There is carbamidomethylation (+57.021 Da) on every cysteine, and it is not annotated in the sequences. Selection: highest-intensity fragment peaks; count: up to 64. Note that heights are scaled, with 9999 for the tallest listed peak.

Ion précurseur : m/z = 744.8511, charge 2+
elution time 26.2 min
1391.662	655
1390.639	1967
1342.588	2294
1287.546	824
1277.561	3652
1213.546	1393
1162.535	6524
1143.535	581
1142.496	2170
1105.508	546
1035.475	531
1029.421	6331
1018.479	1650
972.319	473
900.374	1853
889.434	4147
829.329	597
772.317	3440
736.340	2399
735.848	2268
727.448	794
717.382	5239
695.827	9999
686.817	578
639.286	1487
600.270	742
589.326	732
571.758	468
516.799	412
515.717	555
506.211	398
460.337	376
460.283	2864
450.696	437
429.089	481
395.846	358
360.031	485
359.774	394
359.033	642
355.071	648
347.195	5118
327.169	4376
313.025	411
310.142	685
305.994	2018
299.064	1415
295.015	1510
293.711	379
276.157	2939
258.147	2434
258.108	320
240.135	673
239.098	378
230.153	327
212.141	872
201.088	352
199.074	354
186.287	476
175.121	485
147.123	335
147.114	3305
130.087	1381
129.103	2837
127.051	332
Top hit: [Acetyl]-GINGSEGDGAEIAEK [99%]
Mods: acetylation on the N-terminus
Elemental formula: C60H97N17O27
Bond coverage: 11 of 14
Species: Homo sapiens
Ions assigned: 147.114: y(1) +K, 276.157: y(2) +E, 347.195: y(3) +A, 460.283: y(4) +I, 589.326: y(5) +E, 717.382: y(7) +GA, 889.434: y(9) +GD, 1018.479: y(10) +E, 1105.508: y(11) +S, 1162.535: y(12) +G, 327.169: b(3) +[Acetyl]-GIN, 600.270: b(6) +GSE, 772.317: b(8) +GD, 829.329: b(9) +G, 900.374: b(10) +A, 1029.421: b(11) +E, 1142.496: b(12) +I, 1213.546: b(13) +A, 1342.588: b(14) +E, 129.103: y(1)-H2O, 130.087: y(1)-NH3, 258.147: y(2)-H2O, 686.817: y(14)-NH3²⁺, 310.142: b(3)-NH3, 639.286: b(7)-H2O, 735.848: prec-H2O²⁺, 736.340: prec-NH3²⁺, 201.088: int. AE

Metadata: This sample is of Homo sapiens origin. Protein cleavage by trypsin. Peptide fragmentation: HCD.